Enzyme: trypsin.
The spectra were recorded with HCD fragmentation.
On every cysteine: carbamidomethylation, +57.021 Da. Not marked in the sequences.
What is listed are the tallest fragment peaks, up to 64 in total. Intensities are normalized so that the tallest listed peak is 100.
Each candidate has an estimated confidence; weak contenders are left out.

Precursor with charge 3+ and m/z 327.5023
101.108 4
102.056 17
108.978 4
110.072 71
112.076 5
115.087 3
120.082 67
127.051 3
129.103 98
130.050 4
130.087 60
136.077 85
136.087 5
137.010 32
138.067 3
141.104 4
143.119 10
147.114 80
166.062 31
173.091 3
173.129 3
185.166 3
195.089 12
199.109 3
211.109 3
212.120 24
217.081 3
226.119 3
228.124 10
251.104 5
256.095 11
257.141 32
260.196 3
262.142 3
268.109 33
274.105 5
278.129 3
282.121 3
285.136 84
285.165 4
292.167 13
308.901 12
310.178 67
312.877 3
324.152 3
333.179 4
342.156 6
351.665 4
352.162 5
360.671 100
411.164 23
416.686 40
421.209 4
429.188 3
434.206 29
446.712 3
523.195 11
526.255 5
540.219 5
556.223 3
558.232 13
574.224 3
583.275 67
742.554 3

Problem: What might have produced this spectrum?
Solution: IFHGSEYK (firm, 99%)

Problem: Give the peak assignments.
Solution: 147.11: y1, 310.18: y2, 526.26: y4, 583.28: y5, 360.67: y6++, 434.21: y7++, 228.12: b4++, 129.10: y1-H2O, 130.09: y1-NH3, 292.17: y2-H2O, 421.21: y3-H2O, 211.11: y3-H2O++, 351.67: y6-H2O++, 352.16: y6-NH3++, 195.09: internal-HG, 256.10: internal-GSE-H2O, 257.14: internal-FH-CO, 274.11: internal-GSE, 282.12: internal-HGS, 285.14: internal-FH, 342.16: internal-FHG, 411.16: internal-HGSE, 429.19: internal-FHGS, 101.11: immonium K, 102.06: immonium E, 110.07: immonium H, 120.08: immonium F, 136.08: immonium Y